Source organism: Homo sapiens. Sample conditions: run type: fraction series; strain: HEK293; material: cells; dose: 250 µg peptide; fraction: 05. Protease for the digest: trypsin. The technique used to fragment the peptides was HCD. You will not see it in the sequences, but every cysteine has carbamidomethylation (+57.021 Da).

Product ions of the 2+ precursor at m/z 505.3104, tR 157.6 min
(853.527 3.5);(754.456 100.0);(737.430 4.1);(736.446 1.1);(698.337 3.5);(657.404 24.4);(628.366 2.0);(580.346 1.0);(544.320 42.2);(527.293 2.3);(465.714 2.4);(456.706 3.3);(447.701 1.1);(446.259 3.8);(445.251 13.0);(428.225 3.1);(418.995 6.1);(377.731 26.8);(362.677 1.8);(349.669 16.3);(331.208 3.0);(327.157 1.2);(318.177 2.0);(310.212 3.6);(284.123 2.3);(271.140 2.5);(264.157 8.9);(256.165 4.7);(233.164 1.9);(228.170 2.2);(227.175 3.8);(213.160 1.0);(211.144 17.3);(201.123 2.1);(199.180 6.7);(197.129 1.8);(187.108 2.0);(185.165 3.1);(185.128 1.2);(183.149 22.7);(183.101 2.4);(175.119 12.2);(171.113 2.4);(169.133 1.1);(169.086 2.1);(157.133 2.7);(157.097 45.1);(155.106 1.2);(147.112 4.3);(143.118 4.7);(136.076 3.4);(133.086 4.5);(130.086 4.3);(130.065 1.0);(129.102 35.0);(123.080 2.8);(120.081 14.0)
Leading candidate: [Carbamyl]-LVPLVNGVR (99%)
Chemical formula: C45H80N14O12
Error: -1.7 ppm
Protein match: Monofunctional C1-tetrahydrofolate synthase, mitochondrial (MTHFD1L, Q6UB35)
Location: 522-530
Fragment annotation: 175.12: y1 +R | 331.21: y3 +GV | 445.25: y4 +N | 544.32: y5 +V | 657.40: y6 +L | 754.46: y7 +P | 377.73: y7++ | 853.53: y8 +V | 157.10: b1 +[Carbamyl]-L | 256.17: b2 +V | 428.23: y4-NH3 | 527.29: y5-NH3 | 737.43: y7-NH3 | 129.10: a1 | 228.17: a2 | 169.13: int(VP-CO) | 183.15: int(PL-CO) | 185.17: int(LV-CO) | 197.13: int(VP) | 211.14: int(PL) | 213.16: int(LV) | 271.14: int(VNG) | 310.21: int(VPL) | 580.35: int(PLVNGV)